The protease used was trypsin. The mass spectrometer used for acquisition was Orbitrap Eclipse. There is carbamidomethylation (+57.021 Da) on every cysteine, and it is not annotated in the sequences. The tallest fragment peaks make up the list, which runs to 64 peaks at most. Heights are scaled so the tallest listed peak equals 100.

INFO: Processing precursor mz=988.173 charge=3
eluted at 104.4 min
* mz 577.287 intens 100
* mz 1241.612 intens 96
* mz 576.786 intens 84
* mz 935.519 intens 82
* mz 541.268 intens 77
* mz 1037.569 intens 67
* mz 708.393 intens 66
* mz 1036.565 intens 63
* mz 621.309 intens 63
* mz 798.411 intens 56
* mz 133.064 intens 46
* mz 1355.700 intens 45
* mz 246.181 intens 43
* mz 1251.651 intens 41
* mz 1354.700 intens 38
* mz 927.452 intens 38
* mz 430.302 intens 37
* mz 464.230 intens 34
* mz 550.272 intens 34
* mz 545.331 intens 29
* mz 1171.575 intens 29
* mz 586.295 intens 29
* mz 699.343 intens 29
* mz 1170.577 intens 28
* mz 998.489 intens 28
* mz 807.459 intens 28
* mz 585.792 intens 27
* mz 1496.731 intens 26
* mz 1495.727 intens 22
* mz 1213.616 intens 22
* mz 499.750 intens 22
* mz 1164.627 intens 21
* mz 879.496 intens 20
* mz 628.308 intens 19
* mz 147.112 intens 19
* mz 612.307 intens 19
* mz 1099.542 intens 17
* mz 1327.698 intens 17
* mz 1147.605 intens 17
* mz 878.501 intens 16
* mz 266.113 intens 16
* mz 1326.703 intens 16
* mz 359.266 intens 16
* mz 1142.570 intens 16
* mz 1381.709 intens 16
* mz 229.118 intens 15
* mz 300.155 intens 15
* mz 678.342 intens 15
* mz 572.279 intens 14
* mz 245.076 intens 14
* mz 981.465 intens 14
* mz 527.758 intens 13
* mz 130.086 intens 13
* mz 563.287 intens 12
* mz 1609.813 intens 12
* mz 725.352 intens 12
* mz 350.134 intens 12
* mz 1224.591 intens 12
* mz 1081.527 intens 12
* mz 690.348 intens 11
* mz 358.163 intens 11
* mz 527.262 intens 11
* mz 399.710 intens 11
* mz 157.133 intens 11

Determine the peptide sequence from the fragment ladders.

The precursor, m/z 988.173 with charge state 3+, has neutral mass 2961.497 Da.

The y-ion series, read from the C-terminus, with a start of 19.018 (water plus a proton):
y1 147.112: +128.094 = K
y2 246.181: +99.069 = V
y3 359.266: +113.085 = L/I
y4 430.302: +71.036 = A
y5 545.331: +115.029 = D
y6 708.393: +163.062 = Y
y7 807.459: +99.066 = V
y8 878.501: +71.042 = A
y9 935.519: +57.018 = G
y10 1036.565: +101.046 = T
y11 1164.627: +128.062 = Q
y12 1251.651: +87.024 = S
y14 1495.727: +244.076 = possibly D + E, or M(+15.99) + P
Subtracting the last y ion from MH+: 1466.78 = a stretch of undetermined residues

b series, read from the N-terminus, starting from a proton (1.007):
b(n) 628.308: +627.301 = a stretch of undetermined residues
b(n) 699.343: +71.035 = A
b(n) 798.411: +99.068 = V
b(n) 927.452: +129.041 = E
b(n) 998.489: +71.037 = A
b(n) 1099.542: +101.053 = T
b(n) 1170.577: +71.035 = A
b(n) 1241.612: +71.035 = A
b(n) 1354.700: +113.088 = L/I

Between the cleavages of b 1354.700 and y 1495.727, by the precursor mass: 113.08 = L/I

These singly charged ions give only part of the sequence: {627.301}AVEATAALL{244.076}SQTGAVYDALVK. L = Leu or Ile.

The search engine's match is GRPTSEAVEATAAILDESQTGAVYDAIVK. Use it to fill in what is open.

627.301 = GRPTSE (calculated 627.298)
244.076 = DE (calculated 244.070)
Peptide mass: 2961.493 Da (calculated).

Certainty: 0.99
Annotation:
b12-H2O^2+ M+1: 577.287
b13: 1241.612
b12-H2O^2+: 576.786
y9: 935.519
b11-H2O^2+: 541.268
y10 M+1: 1037.569
y6: 708.393
y10: 1036.565
b13^2+: 621.309
b8: 798.411
b14 M+1: 1355.700
y2: 246.181
y12: 1251.651
b14: 1354.700
b9: 927.452
y4: 430.302
b9^2+: 464.230
b11^2+: 550.272
y5: 545.331
b12 M+1: 1171.575
b12^2+ M+1: 586.295
b7: 699.343
b12: 1170.577
b10: 998.489
y7: 807.459
b12^2+: 585.792
y14 M+1: 1496.731
y14: 1495.727
a13: 1213.616
b10^2+: 499.750
y11: 1164.627
b6: 628.308
y1: 147.112
b13-H2O^2+: 612.307
b11: 1099.542
a14 M+1: 1327.698
y11-NH3: 1147.605
y8: 878.501
a14: 1326.703
y3: 359.266
int VE: 229.118
int EAV: 300.155
int DE: 245.076
b10-NH3: 981.465
y1-NH3: 130.086
int YDA: 350.134
b13-NH3: 1224.591
b11-H2O: 1081.527
int LDE: 358.163
b8^2+: 399.710